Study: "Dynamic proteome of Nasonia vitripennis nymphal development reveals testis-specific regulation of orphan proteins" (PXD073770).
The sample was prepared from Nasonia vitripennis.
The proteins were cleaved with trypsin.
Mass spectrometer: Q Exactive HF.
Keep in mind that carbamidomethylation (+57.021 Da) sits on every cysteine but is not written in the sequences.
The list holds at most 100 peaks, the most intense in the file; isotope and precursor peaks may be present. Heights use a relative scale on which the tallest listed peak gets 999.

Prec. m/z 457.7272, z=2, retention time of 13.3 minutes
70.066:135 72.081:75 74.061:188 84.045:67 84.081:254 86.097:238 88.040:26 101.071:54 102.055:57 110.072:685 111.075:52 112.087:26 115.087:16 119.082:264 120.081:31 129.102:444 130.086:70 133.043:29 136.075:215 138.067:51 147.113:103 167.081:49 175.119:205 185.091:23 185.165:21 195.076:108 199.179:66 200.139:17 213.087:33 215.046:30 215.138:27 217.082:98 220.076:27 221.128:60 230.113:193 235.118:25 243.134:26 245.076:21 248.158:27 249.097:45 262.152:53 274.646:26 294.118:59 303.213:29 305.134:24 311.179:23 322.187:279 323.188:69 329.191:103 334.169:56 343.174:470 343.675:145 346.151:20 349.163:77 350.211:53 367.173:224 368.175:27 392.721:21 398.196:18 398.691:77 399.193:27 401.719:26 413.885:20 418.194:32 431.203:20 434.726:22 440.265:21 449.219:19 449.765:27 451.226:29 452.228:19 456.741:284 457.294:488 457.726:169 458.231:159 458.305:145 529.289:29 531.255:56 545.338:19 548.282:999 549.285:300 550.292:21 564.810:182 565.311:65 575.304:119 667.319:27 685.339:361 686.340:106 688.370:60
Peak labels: 175.119 y1, 322.187 y2, 451.226 y3, 548.282 y4, 274.646 y4 2+, 685.339 y5, 343.174 y5 2+, 230.113 b2, 367.173 b3, 531.255 y4-NH3, 334.169 y5-H2O 2+, 398.196 y6-H2O 2+, 398.691 y6-NH3 2+, 213.087 b2-NH3, 349.163 b3-H2O, 74.061 a1, 457.726 precursor 2+, 235.118 internal-HP, 70.066 P immonium, 84.045 E-H2O immonium, 101.071 Q immonium, 102.055 E immonium, 110.072 H immonium, 112.087 R-NH3 immonium, 120.081 F immonium, 111.075 H immonium isotope, 323.188 y2 isotope, 343.675 y5 2+ isotope, 368.175 b3 isotope, 399.193 y6-NH3 2+ isotope, 452.228 y3 isotope, 458.231 precursor 2+ isotope, 549.285 y4 isotope, 550.292 y4 2nd isotope, 686.340 y5 isotope
Top hit: TQHPEFR (very high)
Precursor error: -0.8 ppm
Explained intensity: 55%
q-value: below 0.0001
Protein match: ATP-dependent 6-phosphofructokinase (100115310, A0A7M7HAR5)
Residues: 536-542
Species: Nasonia vitripennis
Order not shown by the fragments: T1-Q2